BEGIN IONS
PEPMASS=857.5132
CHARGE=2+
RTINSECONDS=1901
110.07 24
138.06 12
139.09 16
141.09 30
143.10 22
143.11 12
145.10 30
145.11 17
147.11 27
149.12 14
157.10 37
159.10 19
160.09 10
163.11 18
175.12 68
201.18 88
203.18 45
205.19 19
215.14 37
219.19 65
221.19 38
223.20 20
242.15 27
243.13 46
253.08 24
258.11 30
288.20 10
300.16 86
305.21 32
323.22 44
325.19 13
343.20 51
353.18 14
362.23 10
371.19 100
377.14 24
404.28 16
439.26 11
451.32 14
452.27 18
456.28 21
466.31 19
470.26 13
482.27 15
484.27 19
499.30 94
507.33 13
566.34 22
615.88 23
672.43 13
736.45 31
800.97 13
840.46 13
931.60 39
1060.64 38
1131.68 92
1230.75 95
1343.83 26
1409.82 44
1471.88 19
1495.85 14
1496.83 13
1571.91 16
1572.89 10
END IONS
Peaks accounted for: 175.12 = y(1) +R; 288.20 = y(2) +I; 499.30 = y(4) +PN; 931.60 = y(5) +K[iTRAQ8plex]; 1060.64 = y(6) +E; 1131.68 = y(7) +A; 566.34 = y(7)^2; 1230.75 = y(8) +V; 615.88 = y(8)^2; 1343.83 = y(9) +I; 1471.88 = y(11) +GA; 736.45 = y(11)^2; 800.97 = y(12)^2 +E; 243.13 = b(2) +LE; 300.16 = b(3) +G; 371.19 = b(4) +A; 484.27 = b(5) +I; 482.27 = y(4)-NH3; 353.18 = b(4)-H2O; 215.14 = a(2); 343.20 = a(4); 456.28 = a(5); 242.15 = internal GAI; 258.11 = internal EGA; 325.19 = internal PNI
Proposed peptide: LEGAIVAEK[iTRAQ8plex]PNIR 99%
PTMs: an iTRAQ 8-plex tag on K9
Chemical formula: C69[13C]7H132N21[15N]O22
Bonds covered: 11 of 12
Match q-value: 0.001
Protein match: vesicle-fusing ATPase (C7M84_015803, A0A3R7PBU3)
Position in protein: 113-125
Observed mass: 1713.012 Da

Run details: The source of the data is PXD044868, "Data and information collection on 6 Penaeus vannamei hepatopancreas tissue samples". Sample species: Penaeus vannamei. Sample details: material: hepatopancreas; treatment: white spot syndrome virus infection; time: 12 h post infection. Digested with trypsin. Instrument | Q Exactive HF.